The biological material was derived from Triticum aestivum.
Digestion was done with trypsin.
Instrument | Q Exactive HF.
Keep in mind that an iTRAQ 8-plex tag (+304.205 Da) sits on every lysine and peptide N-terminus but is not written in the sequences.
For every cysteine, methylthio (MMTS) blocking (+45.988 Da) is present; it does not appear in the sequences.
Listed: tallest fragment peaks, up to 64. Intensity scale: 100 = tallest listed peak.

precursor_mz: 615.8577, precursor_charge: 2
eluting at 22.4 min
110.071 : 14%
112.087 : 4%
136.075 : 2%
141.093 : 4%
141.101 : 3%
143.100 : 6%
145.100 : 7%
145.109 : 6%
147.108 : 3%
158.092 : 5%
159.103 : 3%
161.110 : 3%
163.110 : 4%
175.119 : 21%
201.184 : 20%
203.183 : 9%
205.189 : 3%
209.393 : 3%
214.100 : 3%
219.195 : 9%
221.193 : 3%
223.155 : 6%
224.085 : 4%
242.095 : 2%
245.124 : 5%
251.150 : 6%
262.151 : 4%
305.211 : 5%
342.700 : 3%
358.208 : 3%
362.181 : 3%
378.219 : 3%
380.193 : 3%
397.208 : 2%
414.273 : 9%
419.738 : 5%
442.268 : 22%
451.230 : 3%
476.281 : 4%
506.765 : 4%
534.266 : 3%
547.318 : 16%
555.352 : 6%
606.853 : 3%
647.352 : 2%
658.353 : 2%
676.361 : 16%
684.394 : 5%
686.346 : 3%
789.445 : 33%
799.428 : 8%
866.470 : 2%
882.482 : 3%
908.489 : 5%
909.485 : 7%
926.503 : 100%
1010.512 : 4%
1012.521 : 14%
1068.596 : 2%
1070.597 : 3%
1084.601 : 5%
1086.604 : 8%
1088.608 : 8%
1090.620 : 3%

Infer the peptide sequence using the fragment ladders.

Neutral mass 1229.701 Da (precursor m/z 615.8577, 2+).

y ladder from the C-terminus, baseline water + proton = 19.018:
y1 175.119: +156.101 = R
y2 262.151: +87.032 = S
y4 476.281: +214.130 = a gap that fits L/I + T (order open)
y5 547.318: +71.037 = A
y6 676.361: +129.043 = E
y7 789.445: +113.084 = L/I
Remainder from the last y ion to MH+: 441.26 = H with the terminal +304.21

b-ion series, N-terminus onward, starting at 1.007 (a proton):
b1 442.268: +441.261 = H with the terminal +304.21
b2 555.352: +113.084 = L/I
b3 684.394: +129.042 = E

Combined: HLEA[214.130 Da]SR. These steps give only the mass of each gap. Leu and Ile weigh the same, so both are written L.

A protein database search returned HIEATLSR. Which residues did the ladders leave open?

- TL: calculated 214.132, observed 214.130
Peptide mass: 1229.703 Da (calculated).

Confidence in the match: confident, 99%
Fragment matches: 789.445 (y7), 442.268 (b1), 175.119 (y1), 547.318 (y5), 676.361 (y6), 110.071 (H immonium), 414.273 (a1), 555.352 (b2), 158.092 (y1-NH3), 419.738 (b5-H2O^2+), 684.394 (b3), 305.211 (intact tag), 245.124 (y2-NH3), 262.151 (y2), 112.087 (R-NH3 immonium), 476.281 (y4), 378.219 (b4^2+), 606.853 (parent-H2O^2+), 358.208 (y3-NH3), 658.353 (y6-H2O)